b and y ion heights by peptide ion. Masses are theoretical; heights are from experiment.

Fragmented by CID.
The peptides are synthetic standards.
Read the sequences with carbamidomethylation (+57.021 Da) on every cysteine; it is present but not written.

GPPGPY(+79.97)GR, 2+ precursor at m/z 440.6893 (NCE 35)
#1 155.0815 : 0.180 b2
#2 175.1190 : 0.020 y1
#3 232.1404 : 0.010 y2
#4 252.1343 : 0.050 b3
#5 309.1557 : 0.140 b4
#6 363.6522 : 0.610 y6++
#7 406.2085 : 0.020 b5
#8 412.1786 : 0.080 y7++
#9 572.2228 : 0.220 y4
#10 629.2443 : 0.210 y5
#11 649.2382 : 0.010 b6
#12 726.2971 : 1.000 y6

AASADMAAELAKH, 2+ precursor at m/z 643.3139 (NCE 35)
#1 230.1135 : 0.214 b3
#2 284.1717 : 0.238 y2
#3 301.1506 : 0.190 b4
#4 355.2088 : 0.143 y3
#5 370.2085 : 0.024 y7++
#6 416.1776 : 0.143 b5
#7 435.7287 : 0.095 y8++
#8 468.2929 : 0.310 y4
#9 493.2422 : 0.095 y9++
#10 528.7607 : 0.690 y10++
#11 547.2181 : 0.143 b6
#12 565.7792 : 0.310 b12++
#13 572.2768 : 1.000 y11++
#14 597.3355 : 0.595 y5
#15 607.7953 : 0.357 y12++
#16 618.2552 : 0.310 b7
#17 668.3726 : 0.643 y6
#18 689.2923 : 0.095 b8
#19 739.4097 : 0.524 y7
#20 818.3349 : 0.286 b9
#21 870.4502 : 0.500 y8
#22 931.4189 : 0.262 b10
#23 985.4772 : 0.405 y9
#24 1002.4561 : 0.238 b11
#25 1056.5143 : 0.167 y10
#26 1130.5510 : 0.548 b12
#27 1143.5463 : 0.119 y11

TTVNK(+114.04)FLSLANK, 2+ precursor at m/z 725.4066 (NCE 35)
#1 261.1557 : 0.130 y2
#2 302.1711 : 0.010 b3
#3 332.1928 : 0.270 y3
#4 416.2140 : 0.050 b4
#5 445.2769 : 0.230 y4
#6 503.2718 : 0.050 b8++
#7 517.8033 : 0.080 y8++
#8 532.3090 : 1.000 y5
#9 559.8138 : 0.010 b9++
#10 574.8248 : 0.320 y9++
#11 595.3324 : 0.030 b10++
#12 624.3589 : 0.760 y10++
#13 645.3930 : 0.400 y6
#14 652.3539 : 0.020 b11++
#15 658.3519 : 0.290 b5
#16 674.8828 : 0.120 y11++
#17 792.4614 : 0.730 y7
#18 805.4203 : 0.160 b6
#19 918.5043 : 0.450 b7
#20 1005.5364 : 0.160 b8
#21 1034.5994 : 0.220 y8
#22 1118.6205 : 0.220 b9
#23 1148.6422 : 0.350 y9
#24 1189.6576 : 0.190 b10
#25 1247.7107 : 0.100 y10
#26 1303.7004 : 0.070 b11

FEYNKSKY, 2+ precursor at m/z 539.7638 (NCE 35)
#1 182.0812 : 0.150 y1
#2 277.1183 : 0.660 b2
#3 310.1761 : 0.080 y2
#4 397.2082 : 0.120 y3
#5 401.7083 : 0.220 y6++
#6 440.1816 : 0.240 b3
#7 449.2269 : 0.520 b7++
#8 466.2296 : 0.120 y7++
#9 525.3031 : 0.090 y4
#10 554.2245 : 0.040 b4
#11 639.3461 : 0.220 y5
#12 682.3195 : 0.080 b5
#13 769.3515 : 0.130 b6
#14 802.4094 : 1.000 y6
#15 897.4465 : 0.210 b7
#16 931.4520 : 0.070 y7

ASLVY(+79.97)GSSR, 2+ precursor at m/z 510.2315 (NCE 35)
#1 175.1190 : 0.020 y1
#2 262.1510 : 0.050 y2
#3 272.1605 : 0.150 b3
#4 349.1830 : 0.020 y3
#5 371.2289 : 0.230 b4
#6 374.6549 : 0.130 y6++
#7 406.2045 : 0.320 y4
#8 431.1969 : 1.000 y7++
#9 474.7130 : 0.100 y8++
#10 614.2585 : 0.190 b5
#11 649.2341 : 0.930 y5
#12 671.2800 : 0.020 b6
#13 748.3026 : 0.510 y6
#14 758.3121 : 0.030 b7
#15 845.3441 : 0.020 b8
#16 861.3866 : 0.070 y7

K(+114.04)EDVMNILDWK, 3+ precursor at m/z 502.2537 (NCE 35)
#1 244.1110 : 0.010 b3++
#2 281.1552 : 0.020 y4++
#3 333.1921 : 0.100 y2
#4 337.6972 : 0.080 y5++
#5 359.1654 : 0.080 b5++
#6 372.1878 : 0.050 b2
#7 394.7187 : 0.170 y6++
#8 416.1869 : 0.180 b6++
#9 448.2191 : 0.340 y3
#10 460.2390 : 0.090 y7++
#11 472.7289 : 0.610 b7++
#12 487.2147 : 0.070 b3
#13 529.2710 : 0.150 b8++
#14 561.3031 : 1.000 y4
#15 586.2831 : 0.170 b4
#16 586.7844 : 0.120 b9++
#17 631.8079 : 0.020 y10++
#18 674.3872 : 0.130 y5
#19 679.8241 : 0.030 b10++
#20 717.3236 : 0.130 b5
#21 788.4301 : 0.140 y6
#22 831.3665 : 0.260 b6
#23 944.4506 : 0.030 b7

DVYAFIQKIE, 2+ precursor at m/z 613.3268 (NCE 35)
#1 215.1026 : 0.070 b2
#2 261.1445 : 0.100 y2
#3 378.1660 : 0.090 b3
#4 389.2395 : 0.180 y3
#5 424.7475 : 0.020 y7++
#6 449.2031 : 0.140 b4
#7 483.2582 : 1.000 b8++
#8 506.2791 : 0.190 y8++
#9 517.2980 : 0.240 y4
#10 539.8002 : 0.940 b9++
#11 555.8134 : 0.200 y9++
#12 596.2715 : 0.290 b5
#13 630.3821 : 0.180 y5
#14 709.3555 : 0.280 b6
#15 777.4505 : 0.180 y6
#16 837.4141 : 0.240 b7
#17 848.4876 : 0.110 y7
#18 965.5091 : 0.680 b8
#19 1011.5510 : 0.070 y8
#20 1078.5931 : 0.800 b9

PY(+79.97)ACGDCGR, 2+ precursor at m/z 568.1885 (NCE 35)
#1 175.1190 : 0.060 y1
#2 232.1404 : 0.020 y2
#3 254.1026 : 0.020 y4++
#4 341.0897 : 0.500 b2
#5 392.1711 : 1.000 y3
#6 412.1268 : 0.210 b3
#7 507.1980 : 0.090 y4
#8 519.6621 : 0.280 y8++
#9 564.2195 : 0.070 y5
#10 572.1575 : 0.010 b4
#11 629.1790 : 0.040 b5
#12 724.2501 : 0.220 y6
#13 744.2059 : 0.580 b6
#14 795.2872 : 0.830 y7
#15 904.2365 : 0.040 b7
#16 961.2580 : 0.050 b8
#17 1038.3169 : 0.140 y8

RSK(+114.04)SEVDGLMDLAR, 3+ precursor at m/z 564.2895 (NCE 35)
#1 175.1190 : 0.020 y1
#2 244.1404 : 0.030 b2
#3 246.1561 : 0.070 y2
#4 303.1574 : 0.060 y5++
#5 351.6801 : 0.050 b5++
#6 359.2401 : 0.140 y3
#7 359.6995 : 0.050 y6++
#8 388.2102 : 0.020 y7++
#9 401.2143 : 0.230 b6++
#10 445.7237 : 0.090 y8++
#11 458.7278 : 0.430 b7++
#12 474.2671 : 0.510 y4
#13 486.2783 : 0.080 b3
#14 487.2385 : 0.130 b8++
#15 495.2579 : 0.070 y9++
#16 543.7805 : 0.680 b9++
#17 573.3104 : 0.030 b4
#18 603.2952 : 0.010 y11++
#19 605.3076 : 1.000 y5
#20 609.3008 : 0.180 b10++
#21 666.8143 : 0.190 b11++
#22 702.3529 : 0.150 b5
#23 718.3916 : 0.130 y6
#24 723.3563 : 0.100 b12++
#25 724.3641 : 0.120 y12++
#26 758.8748 : 0.090 b13++
#27 767.8801 : 0.020 y13++
#28 775.4131 : 0.320 y7
#29 801.4213 : 0.100 b6
#30 890.4400 : 0.270 y8
#31 916.4483 : 0.040 b7
#32 973.4697 : 0.030 b8
#33 989.5084 : 0.030 y9
#34 1086.5538 : 0.030 b9